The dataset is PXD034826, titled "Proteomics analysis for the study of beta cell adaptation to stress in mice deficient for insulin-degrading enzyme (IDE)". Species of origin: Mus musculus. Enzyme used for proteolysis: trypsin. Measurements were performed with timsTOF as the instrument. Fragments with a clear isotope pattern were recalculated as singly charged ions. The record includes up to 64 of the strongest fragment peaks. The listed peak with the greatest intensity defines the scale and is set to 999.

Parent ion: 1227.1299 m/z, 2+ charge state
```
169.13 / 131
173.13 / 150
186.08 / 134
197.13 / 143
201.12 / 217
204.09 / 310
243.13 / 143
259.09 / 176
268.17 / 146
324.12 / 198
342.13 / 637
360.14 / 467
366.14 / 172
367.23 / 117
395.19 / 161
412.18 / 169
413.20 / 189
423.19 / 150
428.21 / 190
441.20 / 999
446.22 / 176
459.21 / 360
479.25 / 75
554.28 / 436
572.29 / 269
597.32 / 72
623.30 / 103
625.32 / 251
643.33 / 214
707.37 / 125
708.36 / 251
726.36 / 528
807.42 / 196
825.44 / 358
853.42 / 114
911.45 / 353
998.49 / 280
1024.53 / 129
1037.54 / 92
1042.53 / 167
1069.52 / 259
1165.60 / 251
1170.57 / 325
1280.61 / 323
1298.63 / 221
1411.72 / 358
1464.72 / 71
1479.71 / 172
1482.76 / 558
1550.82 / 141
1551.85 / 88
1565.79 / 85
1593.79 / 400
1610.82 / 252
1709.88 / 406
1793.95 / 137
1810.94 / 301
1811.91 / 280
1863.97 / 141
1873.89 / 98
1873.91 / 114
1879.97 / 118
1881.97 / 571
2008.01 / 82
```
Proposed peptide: EETVLATVQALQTASHLSQQADL (prob. 0.99)
Elemental formula: C104H173N29O39
Calculated monoisotopic mass: 2452.2445 Da
Mass error: +0.3 ppm
Explained intensity: 70%
Measured neutral mass: 2452.245 Da
Termini: one end was not made by the enzyme
Stretches of unproven order: H16-S18, Q20-L23
Annotation:
```
169.13 / 131 = ?
173.13 / 150 = int TV-CO
186.08 / 134 = ?
197.13 / 143 = ?
201.12 / 217 = int TV
204.09 / 310 = ?
243.13 / 143 = ?
259.09 / 176 = b2
268.17 / 146 = ?
324.12 / 198 = ?
342.13 / 637 = b3-H2O
360.14 / 467 = b3
366.14 / 172 = ?
367.23 / 117 = ?
395.19 / 161 = ?
412.18 / 169 = ?
413.20 / 189 = ?
423.19 / 150 = ?
428.21 / 190 = y4-H2O
441.20 / 999 = b4-H2O
446.22 / 176 = y4
459.21 / 360 = b4
479.25 / 75 = ?
554.28 / 436 = b5-H2O
572.29 / 269 = b5
597.32 / 72 = ?
623.30 / 103 = ?
625.32 / 251 = b6-H2O
643.33 / 214 = b6
707.37 / 125 = ?
708.36 / 251 = ?
726.36 / 528 = b7-H2O
807.42 / 196 = ?
825.44 / 358 = b8-H2O
853.42 / 114 = ?
911.45 / 353 = y8
998.49 / 280 = y9
1024.53 / 129 = b10-H2O
1037.54 / 92 = ?
1042.53 / 167 = b10
1069.52 / 259 = y10
1165.60 / 251 = ?
1170.57 / 325 = y11
1280.61 / 323 = y12-H2O
1298.63 / 221 = y12
1411.72 / 358 = y13
1464.72 / 71 = ?
1479.71 / 172 = ?
1482.76 / 558 = y14
1550.82 / 141 = ?
1551.85 / 88 = ?
1565.79 / 85 = ?
1593.79 / 400 = y15-NH3
1610.82 / 252 = y15
1709.88 / 406 = y16
1793.95 / 137 = ?
1810.94 / 301 = y17
1811.91 / 280 = ?
1863.97 / 141 = y18-H2O
1873.89 / 98 = ?
1873.91 / 114 = ?
1879.97 / 118 = b18
1881.97 / 571 = y18
2008.01 / 82 = b19
```